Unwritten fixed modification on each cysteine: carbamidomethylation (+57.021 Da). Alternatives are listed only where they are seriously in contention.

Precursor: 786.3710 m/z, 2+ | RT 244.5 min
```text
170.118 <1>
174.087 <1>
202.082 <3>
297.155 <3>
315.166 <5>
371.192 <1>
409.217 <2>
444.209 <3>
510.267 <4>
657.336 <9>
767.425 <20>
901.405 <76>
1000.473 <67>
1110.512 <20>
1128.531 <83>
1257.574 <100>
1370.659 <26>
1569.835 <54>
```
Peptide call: NSLEQVDEFTRSF
Match confidence: high
Could also be: n/a
Modified residues: none | Molecular formula: C68H102N18O25 | Monoisotopic mass: 1570.7264 Da | Error: +0.7 ppm | Matched intensity: 84% | Backbone bonds with an ion: 8 of 12 | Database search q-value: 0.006 | Protein: Cytochrome b559 subunit alpha (psbE, Q6YXL9) | Specificity: one end was not made by the enzyme
Peak labels:
y10: 1257.574
y9: 1128.531
y7: 901.405
y8: 1000.473
y11: 1370.659
y9-H2O: 1110.512
y5: 657.336
b3: 315.166
y4: 510.267
b3-H2O: 297.155
b4: 444.209
b2: 202.082
y3: 409.217
internal-LEQ: 371.192
a2: 174.087

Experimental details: The sample derives from Physcomitrium patens. Protein cleavage by trypsin. MS/MS acquired on LTQ Orbitrap Velos.